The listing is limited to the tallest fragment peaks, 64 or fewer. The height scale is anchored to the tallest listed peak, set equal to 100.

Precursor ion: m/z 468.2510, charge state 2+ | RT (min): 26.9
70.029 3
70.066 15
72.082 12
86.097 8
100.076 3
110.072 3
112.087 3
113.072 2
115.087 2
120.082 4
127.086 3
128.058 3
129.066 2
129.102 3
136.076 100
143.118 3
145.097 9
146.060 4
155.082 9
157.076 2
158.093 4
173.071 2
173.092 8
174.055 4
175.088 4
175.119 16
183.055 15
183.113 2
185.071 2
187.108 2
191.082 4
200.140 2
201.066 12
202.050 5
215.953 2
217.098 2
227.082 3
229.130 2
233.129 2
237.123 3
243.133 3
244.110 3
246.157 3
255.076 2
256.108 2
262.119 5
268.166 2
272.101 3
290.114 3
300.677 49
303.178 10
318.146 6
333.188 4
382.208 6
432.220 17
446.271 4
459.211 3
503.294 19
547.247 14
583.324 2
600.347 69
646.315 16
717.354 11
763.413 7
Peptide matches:
1. ATYPGLSAR (0.99)
Molecular formula: C41H66N12O13
Calculated mass: 934.4872 Da
Explained intensity: 63%
Cleavages seen: 7 of 8
Protein match: Low molecular weight antigen MTB12-like C-terminal domain-containing protein (FRAAL1327, Q0RR36)
Order not shown by the fragments: A1-T2
Assigned peaks: 175.12 (y1 +R), 246.16 (y2 +A), 333.19 (y3 +S), 446.27 (y4 +L), 503.29 (y5 +G), 600.35 (y6 +P), 300.68 (y6^2), 763.41 (y7 +Y), 382.21 (y7^2), 173.09 (b2 +AT), 158.09 (y1-NH3), 229.13 (y2-NH3), 583.32 (y6-NH3), 155.08 (b2-H2O), 318.15 (b3-H2O), 145.10 (a2), 268.17 (int(PGL)), 70.07 (immonium P), 86.10 (immonium L/I), 112.09 (immonium R-NH3), 136.08 (immonium Y)

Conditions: Sample source (organism): Frankia alni ACN14a. Sample details: strain: ACN14a. The proteins underwent trypsin digestion. Acquisition was done on Q Exactive.